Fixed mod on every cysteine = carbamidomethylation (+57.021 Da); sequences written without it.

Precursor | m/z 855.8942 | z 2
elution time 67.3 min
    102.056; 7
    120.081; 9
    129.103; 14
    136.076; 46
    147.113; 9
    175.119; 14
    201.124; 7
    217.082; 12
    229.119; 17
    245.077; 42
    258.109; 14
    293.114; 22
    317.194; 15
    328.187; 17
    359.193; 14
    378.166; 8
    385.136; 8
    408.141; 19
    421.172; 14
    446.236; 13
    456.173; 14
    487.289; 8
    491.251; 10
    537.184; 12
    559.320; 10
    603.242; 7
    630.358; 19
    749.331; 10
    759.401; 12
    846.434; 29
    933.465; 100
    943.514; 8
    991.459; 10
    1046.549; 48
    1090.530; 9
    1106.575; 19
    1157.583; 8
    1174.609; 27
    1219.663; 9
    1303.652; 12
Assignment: DEYEQLSSEALEAAR (confidence 99%)
Formula: C71H111N19O30; Calculated monoisotopic mass: 1709.7744 Da; Precursor mass error: -0.3 ppm; Bonds covered: 12 of 14; Order not shown by the fragments: D1-E2
Ion assignments: y9 933.465, y10 1046.549, Y immonium 136.076, b2 245.077, y8 846.434, y11 1174.609, int EY 293.114, b3 408.141, y6 630.358, y3 317.194, int YEQ 421.172, int EQ 258.109, y1 175.119, y4 446.236, a2 217.082, b4 537.184, y7 759.401, y12 1303.652, y5 559.320, y11-17 1157.583, E immonium 102.056, int LS 201.124

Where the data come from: Derived from Homo sapiens. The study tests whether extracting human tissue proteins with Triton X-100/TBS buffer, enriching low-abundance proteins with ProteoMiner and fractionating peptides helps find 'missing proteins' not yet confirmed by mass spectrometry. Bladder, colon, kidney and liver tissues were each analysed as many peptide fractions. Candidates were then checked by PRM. Recorded for this sample: material: kidney tissue; method: LC-MS/MS, Q Exactive HF. Fragmented using HCD.